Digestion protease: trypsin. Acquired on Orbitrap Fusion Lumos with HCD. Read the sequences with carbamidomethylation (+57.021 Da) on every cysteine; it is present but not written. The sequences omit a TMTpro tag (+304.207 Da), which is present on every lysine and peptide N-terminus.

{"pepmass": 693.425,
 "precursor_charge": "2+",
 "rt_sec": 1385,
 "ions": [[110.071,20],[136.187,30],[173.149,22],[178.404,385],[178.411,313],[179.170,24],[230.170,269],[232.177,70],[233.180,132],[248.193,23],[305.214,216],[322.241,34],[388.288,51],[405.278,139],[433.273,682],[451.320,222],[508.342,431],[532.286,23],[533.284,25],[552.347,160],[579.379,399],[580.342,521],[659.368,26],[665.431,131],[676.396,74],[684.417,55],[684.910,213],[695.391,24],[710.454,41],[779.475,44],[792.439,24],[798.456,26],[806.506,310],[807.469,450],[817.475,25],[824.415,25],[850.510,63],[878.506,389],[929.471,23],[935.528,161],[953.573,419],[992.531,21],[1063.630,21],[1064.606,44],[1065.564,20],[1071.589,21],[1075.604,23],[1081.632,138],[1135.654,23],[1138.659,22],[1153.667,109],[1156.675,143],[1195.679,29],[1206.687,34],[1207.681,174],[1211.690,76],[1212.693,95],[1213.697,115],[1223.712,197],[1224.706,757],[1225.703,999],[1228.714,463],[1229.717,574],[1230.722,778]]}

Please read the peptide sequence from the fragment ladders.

The neutral mass of the precursor (m/z 693.425, 2+) is 1384.835 Da.

Here is the y series, read from the C-terminus and starting from water plus a proton (19.018):
y1 451.320: +432.302 = K(+304.21)
y2 508.342: +57.022 = G
y3 579.379: +71.037 = A
y5 806.506: +227.127 = a gap that fits A + R, or L/I + N, or Q + V (order open)
y6 953.573: +147.067 = F
Remainder from the last y ion to MH+: 432.27 = Q with the terminal +304.21

b ladder from the N-terminus, baseline proton = 1.007:
b1 433.273: +432.266 = Q with the terminal +304.21
b2 580.342: +147.069 = F
b4 807.469: +227.127 = a gap that fits A + R, or L/I + N, or Q + V (order open)
b5 878.506: +71.037 = A
b6 935.528: +57.022 = G
MH+ - H2O - last b ion: 432.30 = K(+304.21)

Together the steps give QF(227.127 Da)AGK, with each open stretch written as its mass.

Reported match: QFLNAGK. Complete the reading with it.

227.127: LN, 227.127 by calculation
The peptide's calculated mass is 1384.832 Da.

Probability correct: 0.95
Labelled peaks:
305.214	tag ion
405.278	a1
433.273	b1
451.320	y1
508.342	y2
552.347	a2
579.379	y3
580.342	b2
665.431	a3
676.396	b3-NH3
684.417	parent-H2O^2
684.910	parent-NH3^2
779.475	a4
806.506	y5
807.469	b4
850.510	a5
878.506	b5
935.528	b6
953.573	y6